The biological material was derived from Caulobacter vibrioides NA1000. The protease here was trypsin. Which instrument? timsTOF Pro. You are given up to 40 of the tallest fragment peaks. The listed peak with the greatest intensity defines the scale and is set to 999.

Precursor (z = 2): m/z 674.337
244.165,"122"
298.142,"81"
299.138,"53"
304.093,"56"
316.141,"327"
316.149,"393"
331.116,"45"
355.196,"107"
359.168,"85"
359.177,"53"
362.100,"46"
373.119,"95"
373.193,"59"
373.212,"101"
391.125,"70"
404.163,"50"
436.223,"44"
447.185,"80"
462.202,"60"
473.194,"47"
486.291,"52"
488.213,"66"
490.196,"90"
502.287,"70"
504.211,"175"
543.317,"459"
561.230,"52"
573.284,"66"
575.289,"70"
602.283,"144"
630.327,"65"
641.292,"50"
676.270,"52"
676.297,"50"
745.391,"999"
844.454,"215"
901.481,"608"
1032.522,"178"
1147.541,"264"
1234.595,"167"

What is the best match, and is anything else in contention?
{"LSDMGVAMGLQ(deam)PK": 0.98}

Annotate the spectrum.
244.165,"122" y2
298.142,"81" b3-H2O
299.138,"53" ?
304.093,"56" ?
316.141,"327" ?
316.149,"393" b3
331.116,"45" ?
355.196,"107" y3-H2O
359.168,"85" ?
359.177,"53" internal MGVA
362.100,"46" ?
373.119,"95" ?
373.193,"59" y7²⁺
373.212,"101" y3
391.125,"70" internal SDMG
404.163,"50" ?
436.223,"44" ?
447.185,"80" b4
462.202,"60" ?
473.194,"47" ?
486.291,"52" y4
488.213,"66" ?
490.196,"90" ?
502.287,"70" ?
504.211,"175" b5
543.317,"459" y5
561.230,"52" ?
573.284,"66" ?
575.289,"70" ?
602.283,"144" ?
630.327,"65" ?
641.292,"50" ?
676.270,"52" ?
676.297,"50" ?
745.391,"999" y7
844.454,"215" y8
901.481,"608" y9
1032.522,"178" y10
1147.541,"264" y11
1234.595,"167" y12